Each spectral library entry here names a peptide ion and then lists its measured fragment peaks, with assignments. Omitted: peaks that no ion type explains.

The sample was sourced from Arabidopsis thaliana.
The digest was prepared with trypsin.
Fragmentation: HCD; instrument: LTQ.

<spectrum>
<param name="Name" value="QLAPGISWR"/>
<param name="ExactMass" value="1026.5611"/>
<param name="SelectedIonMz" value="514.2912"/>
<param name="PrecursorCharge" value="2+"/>
<peaks>
<p Mz="101.071" i="10" ion="a1"/>
<p Mz="159.091" i="15" ion="W immonium"/>
<p Mz="175.119" i="45" ion="y1"/>
<p Mz="214.154" i="39" ion="a2"/>
<p Mz="224.139" i="33" ion="b2-H2O"/>
<p Mz="225.123" i="12" ion="b2-NH3"/>
<p Mz="242.149" i="31" ion="b2"/>
<p Mz="295.176" i="23" ion="b3-H2O"/>
<p Mz="296.157" i="12" ion="b3-NH3"/>
<p Mz="313.186" i="28" ion="b3"/>
<p Mz="358.197" i="66" ion="y6^2"/>
<p Mz="448.228" i="19" ion="y3"/>
<p Mz="505.283" i="27" ion="precursor-H2O^2"/>
<p Mz="618.335" i="28" ion="y5"/>
<p Mz="715.387" i="100" ion="y6"/>
<p Mz="786.423" i="51" ion="y7"/>
</peaks>
</spectrum>
How sure: 90%